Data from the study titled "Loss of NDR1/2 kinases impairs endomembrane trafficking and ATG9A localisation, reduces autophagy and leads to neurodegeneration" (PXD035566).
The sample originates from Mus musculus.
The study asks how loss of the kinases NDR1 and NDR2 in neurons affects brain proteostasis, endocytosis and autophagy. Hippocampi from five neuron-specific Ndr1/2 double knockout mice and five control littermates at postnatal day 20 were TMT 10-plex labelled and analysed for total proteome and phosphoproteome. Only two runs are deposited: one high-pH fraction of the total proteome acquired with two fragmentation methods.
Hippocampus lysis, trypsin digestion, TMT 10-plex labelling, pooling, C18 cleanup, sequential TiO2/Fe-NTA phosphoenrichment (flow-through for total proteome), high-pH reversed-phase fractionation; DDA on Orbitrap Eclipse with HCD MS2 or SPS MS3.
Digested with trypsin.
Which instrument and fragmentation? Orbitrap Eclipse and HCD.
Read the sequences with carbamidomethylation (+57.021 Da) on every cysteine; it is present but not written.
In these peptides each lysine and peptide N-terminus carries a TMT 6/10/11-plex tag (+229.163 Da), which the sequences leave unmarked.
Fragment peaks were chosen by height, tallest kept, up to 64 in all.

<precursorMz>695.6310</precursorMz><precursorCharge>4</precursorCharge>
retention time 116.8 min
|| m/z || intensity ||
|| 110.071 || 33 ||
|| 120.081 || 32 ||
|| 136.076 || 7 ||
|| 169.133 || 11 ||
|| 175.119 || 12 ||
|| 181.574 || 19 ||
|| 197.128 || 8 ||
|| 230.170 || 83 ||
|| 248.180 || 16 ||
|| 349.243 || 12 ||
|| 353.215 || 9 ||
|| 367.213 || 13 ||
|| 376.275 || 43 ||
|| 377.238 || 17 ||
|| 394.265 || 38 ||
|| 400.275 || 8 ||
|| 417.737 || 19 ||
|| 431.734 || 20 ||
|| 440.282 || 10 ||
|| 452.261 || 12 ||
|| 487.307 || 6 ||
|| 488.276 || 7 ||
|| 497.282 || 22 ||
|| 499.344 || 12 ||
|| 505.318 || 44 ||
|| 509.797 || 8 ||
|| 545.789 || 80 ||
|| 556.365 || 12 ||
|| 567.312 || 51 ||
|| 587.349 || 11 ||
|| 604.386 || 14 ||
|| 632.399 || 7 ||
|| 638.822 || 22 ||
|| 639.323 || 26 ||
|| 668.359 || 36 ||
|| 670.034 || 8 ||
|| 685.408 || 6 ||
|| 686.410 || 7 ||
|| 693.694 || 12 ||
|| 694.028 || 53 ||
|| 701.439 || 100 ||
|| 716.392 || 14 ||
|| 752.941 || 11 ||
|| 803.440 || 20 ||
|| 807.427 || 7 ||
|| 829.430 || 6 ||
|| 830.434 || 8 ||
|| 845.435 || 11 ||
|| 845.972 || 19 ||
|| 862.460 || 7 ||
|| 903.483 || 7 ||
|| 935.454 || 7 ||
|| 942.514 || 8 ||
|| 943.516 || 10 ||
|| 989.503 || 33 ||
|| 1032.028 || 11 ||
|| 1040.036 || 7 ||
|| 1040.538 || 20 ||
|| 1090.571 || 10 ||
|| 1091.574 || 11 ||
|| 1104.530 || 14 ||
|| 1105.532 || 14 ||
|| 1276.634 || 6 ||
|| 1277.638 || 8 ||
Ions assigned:
701.44: y4
230.17: whole tag
545.79: b7^2
505.32: y2
376.28: y1
120.08: imm F
639.32: b9^2 iso1
638.82: b9^2
431.73: b5^2
716.39: b4-NH3
367.21: b4^2
693.69: b16^3
845.44: b5-NH3
587.35: b3-NH3
1091.57: b7 iso1
440.28: b2-NH3
1090.57: b7
1277.64: b9 iso1
1040.04: b16^2
488.28: b6^2
862.46: b5
487.31: y2-H2O
1276.63: b9
Ranking:
#1 ARFEELN[Deamidated]ADLFRGTLDPVEK: probable, 90%
Mods: deamidation on N7; Formula: C119[13C]8H201N29[15N]2O38; Theoretical neutral mass: 2778.4958 Da; Explained intensity: 47%; Protein match: Heat shock cognate 71 kDa protein (Hspa8, P63017); Organism: Mus musculus; Precursor neutral mass: 2778.495 Da; Residues whose order the peaks leave open: A1-E4, A8-D9, L10-D16, P17-V18